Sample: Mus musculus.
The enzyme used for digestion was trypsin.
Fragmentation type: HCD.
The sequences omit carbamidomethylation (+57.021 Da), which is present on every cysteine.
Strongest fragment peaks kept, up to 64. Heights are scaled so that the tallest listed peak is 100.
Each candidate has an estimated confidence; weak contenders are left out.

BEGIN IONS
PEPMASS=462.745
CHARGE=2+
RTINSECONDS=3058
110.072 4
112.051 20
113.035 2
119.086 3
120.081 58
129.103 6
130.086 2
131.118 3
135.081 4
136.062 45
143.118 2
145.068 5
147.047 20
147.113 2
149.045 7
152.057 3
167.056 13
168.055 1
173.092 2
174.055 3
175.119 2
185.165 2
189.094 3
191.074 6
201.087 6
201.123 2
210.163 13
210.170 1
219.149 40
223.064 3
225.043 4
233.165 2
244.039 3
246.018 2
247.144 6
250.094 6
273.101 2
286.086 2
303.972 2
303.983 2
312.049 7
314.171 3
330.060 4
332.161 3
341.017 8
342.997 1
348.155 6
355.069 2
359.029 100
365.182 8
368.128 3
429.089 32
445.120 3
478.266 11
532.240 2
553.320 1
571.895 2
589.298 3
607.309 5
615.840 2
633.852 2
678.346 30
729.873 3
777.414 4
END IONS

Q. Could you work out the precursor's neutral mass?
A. 923.475 Da, found by subtracting 1.00728 from the m/z and multiplying the difference by 2.

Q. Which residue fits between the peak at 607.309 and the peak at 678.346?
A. The residue matching the gap of 71.037 is alanine (A), residue mass 71.037.

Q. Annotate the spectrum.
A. {"y1 +K": 147.113, "y2 +W[Dioxidation]": 365.182, "y3 +L": 478.266, "y4 +E": 607.309, "y5 +A": 678.346, "y6 +V": 777.414, "b2 +FV": 247.144, "y1-H2O": 129.103, "y1-NH3": 130.086, "y2-NH3": 348.155, "y4-H2O": 589.298, "a2": 219.149, "int(AEL)": 314.171, "int(AELW[Dioxidation])": 532.240, "imm. F": 120.081}

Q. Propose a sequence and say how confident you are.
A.
1. FVAELW[Dioxidation]K - 0.90

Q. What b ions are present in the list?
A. b2.